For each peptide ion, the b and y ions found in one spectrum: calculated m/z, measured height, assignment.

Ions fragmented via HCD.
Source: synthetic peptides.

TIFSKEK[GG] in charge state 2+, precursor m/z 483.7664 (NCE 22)
215.139[36] = b2+
261.156[1] = y1+
362.207[3] = b3+
376.701[9] = y5++
390.198[1] = y2+
433.243[2] = y6++
518.293[2] = y3+
605.325[13] = y4+
752.394[100] = y5+

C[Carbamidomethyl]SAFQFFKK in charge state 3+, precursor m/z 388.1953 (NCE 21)
147.113[15] = y1+
248.070[18] = b2+
275.208[13] = y2+
285.176[11] = y4++
319.107[31] = b3+
349.205[13] = y5++
422.276[40] = y3+
422.739[57] = y6++
458.258[100] = y7++
466.175[26] = b4+
501.774[78] = y8++
569.345[68] = y4+
594.234[15] = b5+
697.403[18] = y5+
844.472[4] = y6+

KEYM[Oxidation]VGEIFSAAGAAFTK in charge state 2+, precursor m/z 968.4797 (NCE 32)
147.113[47] = y1+
248.160[67] = y2+
258.145[13] = b2+
395.229[60] = y3+
421.208[33] = b3+
466.266[47] = y4+
537.303[20] = y5+
568.244[13] = b4+
594.325[53] = y6+
600.784[13] = b10++
636.302[7] = b11++
665.362[40] = y7+
667.312[20] = b5+
671.821[13] = b12++
700.332[27] = b13++
724.333[7] = b6+
735.850[7] = b14++
736.399[27] = y8+
771.369[13] = b15++
823.431[53] = y9+
853.376[27] = b7+
966.460[20] = b8+
970.499[80] = y10+
1083.583[40] = y11+
1113.529[13] = b9+
1200.561[13] = b10+
1212.626[20] = y12+
1269.647[100] = y13+
1271.598[13] = b11+
1342.635[13] = b12+
1368.716[53] = y14+
1399.656[7] = b13+
1515.751[13] = y15+
1541.730[13] = b15+
1789.847[13] = b17+

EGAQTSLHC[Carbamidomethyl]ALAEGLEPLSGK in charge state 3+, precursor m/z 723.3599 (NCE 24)
147.113[3] = y1+
187.071[8] = b2+
204.134[6] = y2+
251.155[2] = y5++
258.108[16] = b3+
291.166[13] = y3+
386.167[6] = b4+
400.729[1] = y8++
404.250[1] = y4+
465.251[5] = y9++
487.215[3] = b5+
492.714[4] = b9++
500.769[8] = y10++
501.303[72] = y5+
528.232[24] = b10++
557.311[4] = y11++
574.247[1] = b6+
584.774[23] = b11++
620.293[20] = b12++
630.346[37] = y6+
684.814[15] = b13++
713.325[15] = b14++
741.375[12] = y14++
743.430[22] = y7+
769.867[5] = b15++
797.917[5] = y15++
800.451[100] = y8+
824.390[3] = b8+
834.388[4] = b16++
841.433[20] = y16++
891.956[31] = y17++
929.494[64] = y9+
939.457[1] = b18++
955.986[13] = y18++
991.504[6] = y19++
1000.531[60] = y10+
1020.015[5] = y20++
1055.458[9] = b10+
1113.615[10] = y11+
1168.542[9] = b11+
1184.652[3] = y12+
1239.579[7] = b12+
1344.683[2] = y13+
1368.621[1] = b13+
1425.643[1] = b14+

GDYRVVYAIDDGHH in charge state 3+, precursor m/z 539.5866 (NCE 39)
156.077[100] = y1+
173.056[6] = b2+
233.096[3] = y4++
246.614[4] = b4++
290.609[3] = y5++
293.136[12] = y2+
296.148[3] = b5++
336.119[3] = b3+
345.682[1] = b6++
347.151[3] = y6++
350.157[25] = y3+
427.214[1] = b7++
465.184[28] = y4+
492.220[57] = b4+
580.211[70] = y5+
591.289[41] = b5+
690.357[61] = b6+
693.295[23] = y6+
764.332[13] = y7+
853.420[41] = b7+
924.457[36] = b8+
927.396[3] = y8+

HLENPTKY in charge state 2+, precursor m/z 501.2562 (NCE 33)
182.081[16] = y1+
251.150[59] = b2+
296.148[2] = b5++
310.176[43] = y2+
346.672[5] = b6++
380.193[16] = b3+
410.719[4] = b7++
411.224[5] = y3+
494.236[100] = b4+
508.277[18] = y4+
591.289[9] = b5+
622.320[5] = y5+
692.336[50] = b6+
751.362[15] = y6+
820.431[5] = b7+
864.446[16] = y7+

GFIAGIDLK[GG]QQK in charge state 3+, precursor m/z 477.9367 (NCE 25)
147.113[13] = y1+
205.097[33] = b2+
275.171[6] = y2+
318.181[17] = b3+
379.730[4] = y5++
389.218[3] = b4+
403.230[13] = y3+
437.243[9] = y6++
493.785[11] = y7++
522.296[42] = y8++
557.814[100] = y9++
614.356[72] = y10++
645.368[24] = y4+
758.452[14] = y5+
873.479[46] = y6+
986.563[4] = y7+
1043.584[19] = y8+
1114.621[4] = y9+

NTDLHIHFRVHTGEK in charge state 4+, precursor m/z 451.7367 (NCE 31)
147.113[49] = y1+
216.098[15] = b2+
217.616[3] = y4++
276.155[4] = y2+
333.177[19] = y3+
370.865[19] = y9+++
408.560[26] = y10+++
434.225[34] = y4+
454.246[100] = y11+++
487.264[88] = y8++
491.941[71] = y12+++
530.283[54] = y13+++
555.794[87] = y9++
563.966[39] = y14+++
571.283[15] = y5+
612.336[88] = y10++
617.328[15] = b10++
680.865[47] = y11++
685.857[12] = b11++
737.407[12] = y12++
973.521[4] = y8+

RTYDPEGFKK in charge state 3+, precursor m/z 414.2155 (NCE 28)
147.113[5] = y1+
240.152[3] = y4++
258.156[5] = b2+
268.627[2] = b4++
275.208[5] = y2+
317.153[2] = b5++
353.200[36] = y6++
421.219[20] = b3+
422.276[2] = y3+
479.298[29] = y4+
536.246[100] = b4+
608.340[13] = y5+
633.299[10] = b5+
705.393[9] = y6+
762.342[2] = b6+
819.363[1] = b7+

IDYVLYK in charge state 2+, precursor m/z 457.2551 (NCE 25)
147.113[8] = y1+
229.118[44] = b2+
310.176[24] = y2+
343.200[2] = y5++
392.182[7] = b3+
423.260[24] = y3+
491.250[10] = b4+
522.329[15] = y4+
685.392[75] = y5+
800.419[100] = y6+

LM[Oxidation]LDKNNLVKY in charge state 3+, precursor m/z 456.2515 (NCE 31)
182.081[42] = y1+
261.127[36] = b2+
261.668[2] = y4++
310.176[100] = y2+
366.191[2] = b6++
409.245[27] = y3+
423.213[4] = b7++
439.758[12] = y7++
489.238[9] = b4+
497.272[13] = y8++
522.329[9] = y4+
553.814[19] = y9++
617.333[4] = b5+
627.332[11] = y10++
636.372[9] = y5+
731.376[6] = b6+
750.414[16] = y6+
845.419[27] = b7+
878.509[10] = y7+
958.503[4] = b8+
993.536[20] = y8+

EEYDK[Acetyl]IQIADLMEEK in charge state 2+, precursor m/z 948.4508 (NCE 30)
147.113[7] = y1+
259.092[38] = b2+
276.155[19] = y2+
405.198[16] = y3+
422.156[4] = b3+
537.183[3] = b4+
649.323[35] = y5+
707.288[25] = b5+
764.349[32] = y6+
820.372[13] = b6+
835.387[81] = y7+
948.471[91] = y8+
1061.515[4] = b8+
1076.529[100] = y9+
1189.613[62] = y10+
1359.719[10] = y11+
1474.746[12] = y12+

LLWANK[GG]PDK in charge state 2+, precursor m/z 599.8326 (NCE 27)
147.113[7] = y1+
227.175[26] = b2+
359.193[18] = y3+
413.255[7] = b3+
484.292[4] = b4+
486.749[67] = y7++
543.291[12] = y8++
598.335[2] = b5+
601.330[8] = y4+
715.373[28] = y5+
786.410[51] = y6+
840.473[6] = b6+
972.490[100] = y7+
1052.552[2] = b8+
1085.574[6] = y8+